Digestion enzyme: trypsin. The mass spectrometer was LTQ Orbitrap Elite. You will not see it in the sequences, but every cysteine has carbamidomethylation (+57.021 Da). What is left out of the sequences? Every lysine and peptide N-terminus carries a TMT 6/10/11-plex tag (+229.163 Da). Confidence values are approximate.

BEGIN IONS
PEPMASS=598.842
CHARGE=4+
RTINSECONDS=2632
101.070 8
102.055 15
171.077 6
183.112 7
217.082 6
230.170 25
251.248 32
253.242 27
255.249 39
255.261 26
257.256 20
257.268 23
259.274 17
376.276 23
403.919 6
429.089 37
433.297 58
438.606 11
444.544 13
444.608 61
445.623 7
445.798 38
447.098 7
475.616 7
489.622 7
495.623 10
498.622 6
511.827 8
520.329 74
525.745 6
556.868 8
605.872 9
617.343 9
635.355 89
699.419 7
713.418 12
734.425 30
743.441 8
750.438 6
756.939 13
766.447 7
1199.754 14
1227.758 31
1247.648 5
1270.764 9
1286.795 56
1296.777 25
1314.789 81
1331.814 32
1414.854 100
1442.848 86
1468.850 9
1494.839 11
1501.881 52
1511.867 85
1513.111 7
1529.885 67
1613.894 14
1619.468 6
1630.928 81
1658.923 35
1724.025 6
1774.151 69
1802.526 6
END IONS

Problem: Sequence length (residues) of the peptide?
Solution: The peptide has 16 residues.

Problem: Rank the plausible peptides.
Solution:
1) RKPAQTSSQSEVDSGK: 0.99

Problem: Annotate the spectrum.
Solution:
- y(1)+, 376.276
- y(2)+, 433.297
- y(3)+, 520.329
- y(4)+, 635.355
- y(5)+, 734.425
- b(7)+, 1227.758
- b(8)+, 1314.789
- b(9)+, 1442.848
- b(10)+, 1529.885
- b(11)+, 1658.923
- y(4)-H2O+, 617.343
- b(5)-NH3++, 511.827
- b(7)-NH3++, 605.872
- b(8)-H2O+, 1296.777
- b(9)-NH3++, 713.418
- b(10)-H2O+, 1511.867
- a(8)+, 1286.795
- a(9)+, 1414.854
- a(10)+, 1501.881
- a(11)+, 1630.928
- internal SE, 217.082
- imm(Q), 101.070
- imm(E), 102.055
- whole tag, 230.170

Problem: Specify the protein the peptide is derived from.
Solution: Deoxynucleotidyltransferase, terminal, interacting protein 2 (A0A3Q2DBD9), residues 152 to 167.